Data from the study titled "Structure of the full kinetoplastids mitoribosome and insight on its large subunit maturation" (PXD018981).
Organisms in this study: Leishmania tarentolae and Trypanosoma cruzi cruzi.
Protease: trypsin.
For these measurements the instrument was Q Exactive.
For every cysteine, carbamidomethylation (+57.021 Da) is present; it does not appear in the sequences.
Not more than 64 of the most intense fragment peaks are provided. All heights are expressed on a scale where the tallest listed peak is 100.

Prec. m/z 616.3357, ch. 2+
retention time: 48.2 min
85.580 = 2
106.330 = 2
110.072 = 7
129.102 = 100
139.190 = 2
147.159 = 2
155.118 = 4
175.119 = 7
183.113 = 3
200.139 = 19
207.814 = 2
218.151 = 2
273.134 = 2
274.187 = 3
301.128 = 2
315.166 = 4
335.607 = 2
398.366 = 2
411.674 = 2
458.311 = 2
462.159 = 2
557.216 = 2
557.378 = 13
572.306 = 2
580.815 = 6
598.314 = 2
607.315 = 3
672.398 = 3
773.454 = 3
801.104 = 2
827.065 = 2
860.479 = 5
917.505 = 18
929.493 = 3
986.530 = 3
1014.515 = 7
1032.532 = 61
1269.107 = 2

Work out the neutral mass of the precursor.
1230.657 Da, obtained as 2 × (m/z − 1.00728).

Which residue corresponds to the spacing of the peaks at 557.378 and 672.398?
Subtraction gives 115.020, which matches the residue mass of aspartate (D) (115.027).

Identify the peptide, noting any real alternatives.
AKN(+0.98)GSTDVALVR
Chance of being right: 0.99

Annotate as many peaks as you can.
ion	m/z
y1	175.119
b2-NH3	183.113
b2	200.139
y2	274.187
b3	315.166
y4	458.311
y5	557.378
y11-NH3^2	572.306
y11^2	580.815
y6	672.398
y7	773.454
y8	860.479
y9	917.505
y10-H2O	1014.515
y10	1032.532

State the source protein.
oxoglutarate dehydrogenase (succinyl-transferring) (C3747_85g203, A0A2V2WJP5, Trypanosoma cruzi), residues 909 to 920; number of other genes with the same peptide: 1.